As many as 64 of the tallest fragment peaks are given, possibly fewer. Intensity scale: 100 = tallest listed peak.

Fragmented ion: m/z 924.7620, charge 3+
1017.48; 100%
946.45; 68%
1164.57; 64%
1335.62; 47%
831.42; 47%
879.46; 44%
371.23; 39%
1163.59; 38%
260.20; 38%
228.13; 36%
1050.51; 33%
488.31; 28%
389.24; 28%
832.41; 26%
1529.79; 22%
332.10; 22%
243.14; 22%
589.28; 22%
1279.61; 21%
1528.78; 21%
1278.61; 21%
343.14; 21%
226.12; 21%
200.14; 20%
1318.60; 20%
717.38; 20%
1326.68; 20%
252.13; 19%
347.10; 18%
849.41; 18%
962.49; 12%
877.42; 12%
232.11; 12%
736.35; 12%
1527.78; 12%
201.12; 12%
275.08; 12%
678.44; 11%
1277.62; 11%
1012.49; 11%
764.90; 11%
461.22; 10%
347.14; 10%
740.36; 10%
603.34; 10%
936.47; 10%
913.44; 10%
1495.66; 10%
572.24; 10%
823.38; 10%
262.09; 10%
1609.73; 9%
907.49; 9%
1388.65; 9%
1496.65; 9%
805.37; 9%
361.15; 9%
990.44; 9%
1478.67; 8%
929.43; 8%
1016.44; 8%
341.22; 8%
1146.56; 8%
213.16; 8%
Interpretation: NKM(ox)AQFSLNLNC(cam)GNFADNNDVELK, 99%
Modified residues: oxidation on M3 and carbamidomethylation on C12; Monoisotopic mass: 2771.2643 Da; Share of listed intensity explained: 69%; Backbone bonds with an ion: 20 of 23; Source protein: Reelin (DPMN_004902, A0A9D4RW06); Location: 685-708; Measured neutral mass: 2771.264 Da; Residues the ladder does not order: N1-K2, M3-A4, L23-K24
Fragment ions: 1017.48 = y9 | 946.45 = y8 | 1164.57 = y10 | 1335.62 = y12 | 831.42 = y7 | 371.23 = y3-H2O | 1163.59 = b10 | 260.20 = y2 | 228.13 = LN internal | 1050.51 = b9 | 488.31 = y4 | 389.24 = y3 | 332.10 = NC(cam)G internal | 243.14 = b2 | 589.28 = b5 | 1279.61 = y11 isotope | 1278.61 = y11 | 226.12 = b2-NH3 | 200.14 = LN-CO internal | 1318.60 = y12-NH3 | 717.38 = y6 | 736.35 = b6 | 201.12 = SL internal | 275.08 = NC(cam) internal | 1277.62 = b11 | 461.22 = b4 | 347.14 = M(ox)AQ internal | 603.34 = y5 | 936.47 = b8 | 1495.66 = y13 | 572.24 = b5-NH3 | 823.38 = b7 | 805.37 = b7-H2O | 929.43 = y8-NH3 | 341.22 = LNL internal | 1146.56 = b10-NH3

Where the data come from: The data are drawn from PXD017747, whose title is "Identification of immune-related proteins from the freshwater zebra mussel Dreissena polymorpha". The origin of the sample is Dreissena polymorpha. Digestion: trypsin. Run on Q Exactive HF.